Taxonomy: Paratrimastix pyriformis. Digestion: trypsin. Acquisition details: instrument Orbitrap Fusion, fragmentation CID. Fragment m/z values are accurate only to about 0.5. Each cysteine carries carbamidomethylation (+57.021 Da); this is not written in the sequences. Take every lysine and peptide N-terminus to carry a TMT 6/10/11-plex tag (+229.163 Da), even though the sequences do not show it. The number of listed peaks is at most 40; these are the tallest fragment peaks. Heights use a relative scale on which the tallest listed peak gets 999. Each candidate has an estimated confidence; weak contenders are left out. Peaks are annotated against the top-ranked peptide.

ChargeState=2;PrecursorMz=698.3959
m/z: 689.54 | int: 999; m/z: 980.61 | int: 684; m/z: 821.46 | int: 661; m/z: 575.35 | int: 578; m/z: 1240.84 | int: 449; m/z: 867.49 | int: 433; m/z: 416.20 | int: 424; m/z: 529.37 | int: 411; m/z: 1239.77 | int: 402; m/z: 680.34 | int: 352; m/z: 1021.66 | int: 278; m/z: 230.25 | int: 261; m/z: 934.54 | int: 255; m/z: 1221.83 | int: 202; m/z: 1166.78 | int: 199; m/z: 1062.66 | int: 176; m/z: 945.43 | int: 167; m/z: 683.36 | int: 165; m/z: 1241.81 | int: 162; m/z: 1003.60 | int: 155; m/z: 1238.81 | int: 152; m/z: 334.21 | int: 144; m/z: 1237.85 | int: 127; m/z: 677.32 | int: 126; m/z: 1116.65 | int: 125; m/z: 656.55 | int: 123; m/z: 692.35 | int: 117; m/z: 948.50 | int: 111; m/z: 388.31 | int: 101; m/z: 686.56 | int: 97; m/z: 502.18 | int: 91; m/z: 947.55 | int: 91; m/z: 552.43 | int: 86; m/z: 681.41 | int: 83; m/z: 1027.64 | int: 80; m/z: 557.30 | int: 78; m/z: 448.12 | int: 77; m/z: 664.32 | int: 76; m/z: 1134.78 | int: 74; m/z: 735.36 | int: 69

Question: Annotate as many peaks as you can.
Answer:
m/z 575.35: y5
m/z 867.49: y7
m/z 980.61: y8
m/z 416.20: b1
m/z 529.37: b2
m/z 692.35: b3
m/z 821.46: b4
m/z 934.54: b5
m/z 1021.66: b6
m/z 1134.78: b7
m/z 1221.83: b8
m/z 557.30: y5-H2O
m/z 1003.60: b6-H2O
m/z 1116.65: b7-H2O
m/z 388.31: a1
m/z 664.32: a3
m/z 689.54: p-H2O++

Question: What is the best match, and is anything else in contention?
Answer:
- WLYELSLSR (prob. 99%)